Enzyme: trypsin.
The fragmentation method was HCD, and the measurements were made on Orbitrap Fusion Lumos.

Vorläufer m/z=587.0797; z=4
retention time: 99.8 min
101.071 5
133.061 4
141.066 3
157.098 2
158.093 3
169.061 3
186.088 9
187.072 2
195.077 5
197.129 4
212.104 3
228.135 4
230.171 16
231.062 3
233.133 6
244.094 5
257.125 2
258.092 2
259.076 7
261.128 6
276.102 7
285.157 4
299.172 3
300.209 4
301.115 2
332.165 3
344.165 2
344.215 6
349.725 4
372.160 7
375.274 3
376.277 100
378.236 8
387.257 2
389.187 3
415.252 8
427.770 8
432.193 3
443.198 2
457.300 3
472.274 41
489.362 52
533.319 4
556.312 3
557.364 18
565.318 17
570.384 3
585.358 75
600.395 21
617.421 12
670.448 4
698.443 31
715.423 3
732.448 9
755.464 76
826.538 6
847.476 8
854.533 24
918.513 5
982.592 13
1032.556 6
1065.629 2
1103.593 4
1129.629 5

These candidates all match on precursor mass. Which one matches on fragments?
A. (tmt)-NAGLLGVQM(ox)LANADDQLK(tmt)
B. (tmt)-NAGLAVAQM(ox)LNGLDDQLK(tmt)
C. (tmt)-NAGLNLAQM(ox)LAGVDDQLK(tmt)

A
Matched b and y ion counts: 17 for A, 10 for B and 9 for C.

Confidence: 99%
Matched peaks: 101.071 is imm Q; 157.098 is internal-GV; 158.093 is internal-AN-CO; 186.088 is internal-AN; 187.072 is internal-AD; 228.135 is internal-VQ; 230.171 is intact tag; 231.062 is internal-DD; 233.133 is internal-M(ox)L-CO; 244.094 is internal-DQ; 257.125 is internal-ANA; 261.128 is internal-M(ox)L; 276.102 is internal-QM(ox); 285.157 is internal-GVQ; 299.172 is internal-LAN; 301.115 is internal-NAD; 332.165 is internal-M(ox)LA; 344.215 is b1; 376.277 is y1; 387.257 is a2; 389.187 is internal-QM(ox)L; 415.252 is b2; 432.193 is internal-GVQM(ox); 472.274 is b3; 489.362 is y2; 557.364 is a4; 585.358 is b4; 600.395 is y3-NH3; 617.421 is y3; 670.448 is a5; 698.443 is b5; 715.423 is y4-NH3; 732.448 is y4; 755.464 is b6; 826.538 is a7; 847.476 is y5; 854.533 is b7; 918.513 is y6; 982.592 is b8; 1032.556 is y7; 1065.629 is b9-CH4SO; 1103.593 is y8; 1129.629 is b9